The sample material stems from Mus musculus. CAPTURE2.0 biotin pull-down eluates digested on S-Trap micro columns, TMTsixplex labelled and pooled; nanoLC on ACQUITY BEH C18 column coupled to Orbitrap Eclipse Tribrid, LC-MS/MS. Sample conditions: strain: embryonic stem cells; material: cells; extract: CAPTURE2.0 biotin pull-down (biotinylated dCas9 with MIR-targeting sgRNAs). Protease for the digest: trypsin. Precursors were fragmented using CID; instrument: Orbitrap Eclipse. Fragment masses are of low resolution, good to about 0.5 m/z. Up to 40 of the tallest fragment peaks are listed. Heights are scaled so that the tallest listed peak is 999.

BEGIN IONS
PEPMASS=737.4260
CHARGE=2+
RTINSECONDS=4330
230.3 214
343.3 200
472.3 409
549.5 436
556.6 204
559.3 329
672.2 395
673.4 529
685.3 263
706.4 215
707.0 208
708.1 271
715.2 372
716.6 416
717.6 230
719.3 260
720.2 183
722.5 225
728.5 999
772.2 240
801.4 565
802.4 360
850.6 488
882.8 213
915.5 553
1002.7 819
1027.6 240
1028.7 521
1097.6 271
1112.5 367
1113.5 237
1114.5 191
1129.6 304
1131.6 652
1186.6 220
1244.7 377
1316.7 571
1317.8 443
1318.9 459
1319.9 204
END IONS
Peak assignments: [(728.5, "parent-H2O++"), (1002.7, "y9"), (1131.6, "y10"), (801.4, "b5"), (915.5, "y8"), (673.4, "y6"), (1028.7, "b7"), (472.3, "b2"), (1112.5, "b8-NH3"), (802.4, "y7"), (559.3, "b3 or y5"), (1129.6, "b8"), (1113.5, "b8-NH3 isotope"), (1186.6, "b9"), (343.3, "b1")]
Best match: [TMT6plex]-LESIENLTGLR
Chance of being right: 99%
Close rivals: none in contention
PTMs: a TMT 6/10/11-plex tag on the N-terminus
Precursor mass error: -1.8 ppm
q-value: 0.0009
Protein: Proliferation marker protein Ki-67 (Mki67, E9PVX6)